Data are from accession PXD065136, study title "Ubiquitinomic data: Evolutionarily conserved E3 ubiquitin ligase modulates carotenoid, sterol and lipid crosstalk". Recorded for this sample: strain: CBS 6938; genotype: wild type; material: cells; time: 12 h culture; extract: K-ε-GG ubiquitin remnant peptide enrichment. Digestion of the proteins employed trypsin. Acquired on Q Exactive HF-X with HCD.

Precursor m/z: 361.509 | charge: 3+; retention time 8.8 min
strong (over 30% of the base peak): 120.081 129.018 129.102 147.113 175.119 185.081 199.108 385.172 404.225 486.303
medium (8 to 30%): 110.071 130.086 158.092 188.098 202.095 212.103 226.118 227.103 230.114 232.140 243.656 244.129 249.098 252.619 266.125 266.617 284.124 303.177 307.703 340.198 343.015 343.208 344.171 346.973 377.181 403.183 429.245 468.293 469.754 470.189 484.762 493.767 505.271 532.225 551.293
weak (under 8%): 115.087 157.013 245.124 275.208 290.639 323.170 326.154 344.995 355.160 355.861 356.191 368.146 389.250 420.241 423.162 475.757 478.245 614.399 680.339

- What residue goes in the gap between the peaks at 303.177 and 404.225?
  They sit 101.048 apart, and that matches threonine (T) (residue mass 101.048).

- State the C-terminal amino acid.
  R, arginine.

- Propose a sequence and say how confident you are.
  HQHEFTAGR [firm, 99%]

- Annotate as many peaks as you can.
  - imm(H), 110.071
- imm(F), 120.081
- y1-NH3, 158.092
- y1, 175.119
- b3++, 202.095
- int(TAG-H2O), 212.103
- int(TAG), 230.114
- y2, 232.140
- b2-NH3, 249.098
- b2, 266.125
- b4++, 266.617
- y3, 303.177
- int(FTAG), 377.181
- b3-H2O, 385.172
- b3, 403.183
- y4, 404.225
- b4, 532.225
- y5, 551.293
- y6, 680.339

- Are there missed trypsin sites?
  Zero.

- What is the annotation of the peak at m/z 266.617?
  m/z 266.617 is b4++: the first 4 residues (HQHE), charge 2+.